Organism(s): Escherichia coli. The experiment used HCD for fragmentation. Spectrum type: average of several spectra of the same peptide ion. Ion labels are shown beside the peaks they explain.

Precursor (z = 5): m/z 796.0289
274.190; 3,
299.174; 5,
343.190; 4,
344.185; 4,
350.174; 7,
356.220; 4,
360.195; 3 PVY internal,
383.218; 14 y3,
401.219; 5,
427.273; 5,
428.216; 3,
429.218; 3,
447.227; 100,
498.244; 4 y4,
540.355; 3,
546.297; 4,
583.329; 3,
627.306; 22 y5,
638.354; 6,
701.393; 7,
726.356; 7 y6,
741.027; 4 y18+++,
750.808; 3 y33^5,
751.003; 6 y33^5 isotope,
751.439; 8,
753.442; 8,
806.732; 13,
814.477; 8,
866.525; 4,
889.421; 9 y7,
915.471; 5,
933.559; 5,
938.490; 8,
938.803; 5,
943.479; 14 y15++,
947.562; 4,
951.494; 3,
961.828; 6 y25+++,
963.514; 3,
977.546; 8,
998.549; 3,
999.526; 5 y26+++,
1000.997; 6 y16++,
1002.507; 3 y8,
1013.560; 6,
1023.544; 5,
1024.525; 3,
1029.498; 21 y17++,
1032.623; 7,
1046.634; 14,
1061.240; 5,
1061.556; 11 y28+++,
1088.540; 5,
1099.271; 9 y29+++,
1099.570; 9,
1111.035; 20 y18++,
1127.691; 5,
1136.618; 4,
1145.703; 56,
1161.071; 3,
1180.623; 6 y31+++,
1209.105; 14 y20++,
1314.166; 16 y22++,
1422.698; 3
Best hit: LIPLMILN(+0.98)ALAGKPLPVYGN(+0.98)GQQIRDWLYVEDHAR
Estimated probability: 99%
Modified residues: deamidation on N8 and deamidation on N20; Molecular formula: C183H287N47O50S; Calculated monoisotopic mass: 3975.1081 Da; Explained intensity: 35%; Bonds covered: 18 of 34; Stretches of unproven order: P3-L4, M5-I6, N8-A9, A11-K13, P14-L15, P16-V17, G21-W27, H33-R35